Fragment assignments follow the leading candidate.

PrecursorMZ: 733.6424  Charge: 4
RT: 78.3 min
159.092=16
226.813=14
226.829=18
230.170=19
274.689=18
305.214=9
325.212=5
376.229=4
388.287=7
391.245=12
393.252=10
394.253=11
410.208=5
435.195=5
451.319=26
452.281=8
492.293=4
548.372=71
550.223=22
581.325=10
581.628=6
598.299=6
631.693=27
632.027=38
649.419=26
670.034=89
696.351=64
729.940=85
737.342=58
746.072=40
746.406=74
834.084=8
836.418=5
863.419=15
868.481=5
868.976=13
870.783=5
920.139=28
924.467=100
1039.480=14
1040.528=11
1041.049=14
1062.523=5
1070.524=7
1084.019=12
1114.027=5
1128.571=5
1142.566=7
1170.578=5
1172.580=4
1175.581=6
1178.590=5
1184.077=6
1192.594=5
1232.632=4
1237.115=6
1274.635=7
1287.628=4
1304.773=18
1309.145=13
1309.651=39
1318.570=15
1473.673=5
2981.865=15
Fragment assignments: y1 +K(+304.21) at 451.319, y2 +P at 548.372, y2^2 at 274.689, y3 +T at 649.419, y3^2 at 325.212, y10^2 at 729.940, y13^3 +RYD at 631.693, y14^3 +D at 670.034, y16^3 +LD at 746.072, b1 +(+304.21)-F at 452.281, b2 +E at 581.325, b3 +D at 696.351, b5 +LD at 924.467, b6 +D at 1039.480, b7^2 +R at 598.299, b9 +YD at 1473.673, b9^2 at 737.342, b11^3 +LR at 581.628, b17^2 at 1192.594, b11-NH3^2 at 863.419, b15-NH3^2 at 1084.019, b17-NH3^2 at 1184.077, int. DRY at 435.195, int. DDRY at 550.223, immonium W at 159.092, intact tag at 305.214, y13^3 isotope at 632.027, y16^3 isotope at 746.406
Peptide: (+304.21)-FEDLDDRYDLRPSAWVTPK(+304.21) (99%)
PTMs: a TMTpro tag on the N-terminus and a TMTpro tag on K19
Chemical formula: C121[13C]14H205N29[15N]4O39
Calculated monoisotopic mass: 2930.5424 Da
Matched intensity: 70%
Backbone bonds with an ion: 11 of 18
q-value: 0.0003
Observed mass: 2930.540 Da

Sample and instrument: Digestion protease: trypsin. Recorded on Orbitrap Fusion Lumos.